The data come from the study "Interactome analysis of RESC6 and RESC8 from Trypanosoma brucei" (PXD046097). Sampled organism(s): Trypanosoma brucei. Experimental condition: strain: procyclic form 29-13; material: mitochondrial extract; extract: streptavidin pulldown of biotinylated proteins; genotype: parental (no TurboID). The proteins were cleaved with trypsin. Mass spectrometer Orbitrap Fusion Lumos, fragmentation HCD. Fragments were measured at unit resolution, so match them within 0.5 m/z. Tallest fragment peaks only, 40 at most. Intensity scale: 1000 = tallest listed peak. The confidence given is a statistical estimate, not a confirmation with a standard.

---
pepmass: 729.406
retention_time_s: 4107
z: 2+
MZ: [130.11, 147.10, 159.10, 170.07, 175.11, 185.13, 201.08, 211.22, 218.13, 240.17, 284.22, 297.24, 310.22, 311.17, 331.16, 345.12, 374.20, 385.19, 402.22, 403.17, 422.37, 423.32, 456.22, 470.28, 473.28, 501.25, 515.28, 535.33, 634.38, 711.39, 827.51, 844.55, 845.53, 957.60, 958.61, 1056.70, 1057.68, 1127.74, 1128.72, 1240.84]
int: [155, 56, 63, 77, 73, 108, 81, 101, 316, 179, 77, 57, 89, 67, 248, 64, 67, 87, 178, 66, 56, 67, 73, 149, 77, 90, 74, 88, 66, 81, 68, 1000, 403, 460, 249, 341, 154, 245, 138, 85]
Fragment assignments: 175.11 = y1; 201.08 = b2-NH3; 218.13 = b2; 331.16 = b3; 374.20 = a4; 385.19 = b4-NH3; 402.22 = b4; 403.17 = b4 13C; 422.37 = y3; 470.28 = y8-H2O²⁺; 473.28 = a5; 501.25 = b5; 535.33 = y4; 634.38 = y5; 711.39 = b7; 827.51 = y7-NH3; 844.55 = y7; 845.53 = y7 13C; 957.60 = y8; 958.61 = y8 13C; 1056.70 = y9; 1057.68 = y9 13C; 1127.74 = y10; 1128.72 = y10 13C; 1240.84 = y11
Putative IDs:
1. GC(+57.02)LAVLPLVLC(+57.02)SR [0.99]
Molecular formula: C63H112N18O17S2 | Calculated monoisotopic mass: 1456.7894 Da | Explained intensity: 79% | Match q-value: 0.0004 | Source protein: Paraflagellar rod component (Tb08.30K1.530, Q57TU7) | Protein positions: 66-78 | Organism: Trypanosoma brucei